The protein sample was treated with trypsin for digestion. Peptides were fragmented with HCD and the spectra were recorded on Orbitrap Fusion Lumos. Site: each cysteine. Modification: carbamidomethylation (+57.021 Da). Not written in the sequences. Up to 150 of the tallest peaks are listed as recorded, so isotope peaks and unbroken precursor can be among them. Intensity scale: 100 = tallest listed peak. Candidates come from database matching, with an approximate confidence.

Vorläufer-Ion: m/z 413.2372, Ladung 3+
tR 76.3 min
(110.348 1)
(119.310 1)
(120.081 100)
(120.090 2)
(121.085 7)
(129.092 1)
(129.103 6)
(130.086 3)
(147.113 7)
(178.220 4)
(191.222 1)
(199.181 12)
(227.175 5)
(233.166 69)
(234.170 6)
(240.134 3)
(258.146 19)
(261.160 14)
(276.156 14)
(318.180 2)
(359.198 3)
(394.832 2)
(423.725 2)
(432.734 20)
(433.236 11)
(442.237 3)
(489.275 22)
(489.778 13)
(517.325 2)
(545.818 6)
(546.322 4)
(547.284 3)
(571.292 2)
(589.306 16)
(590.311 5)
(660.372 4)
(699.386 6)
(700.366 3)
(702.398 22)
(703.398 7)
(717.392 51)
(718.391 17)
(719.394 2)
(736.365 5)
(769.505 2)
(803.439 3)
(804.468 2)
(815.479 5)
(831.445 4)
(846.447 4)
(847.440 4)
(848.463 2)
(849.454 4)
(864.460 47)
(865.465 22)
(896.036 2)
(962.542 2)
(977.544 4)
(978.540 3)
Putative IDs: {"FLLFGLRDEK": "99%"}
Chemical formula: C59H92N14O15
Theoretical neutral mass: 1236.6867 Da
Share of listed intensity explained: 83%
Precursor neutral mass: 1236.690 Da
Marked peaks: immonium F = 120.08, immonium F isotope = 121.09, y1-H2O = 129.10, y1-NH3 = 130.09, y1 = 147.11, int. LL-CO = 199.18, int. LL = 227.18, a2 = 233.17, a2 isotope = 234.17, y2-H2O = 258.15, b2 = 261.16, y2 = 276.16, int. LFG = 318.18, y6++ = 359.20, y7-H2O++ = 423.73, y7++ = 432.73, y7++ isotope = 433.24, y8++ = 489.28, y8++ isotope = 489.78, y9++ = 545.82, y9++ isotope = 546.32, y4 = 547.28, y5 = 660.37, y6-H2O = 699.39, y6-NH3 = 700.37, y6 = 717.39, y6 isotope = 718.39, y6 2nd isotope = 719.39, y7-H2O = 846.45, y7 = 864.46, y7 isotope = 865.47, b8 = 962.54, y8 = 977.54, y8 isotope = 978.54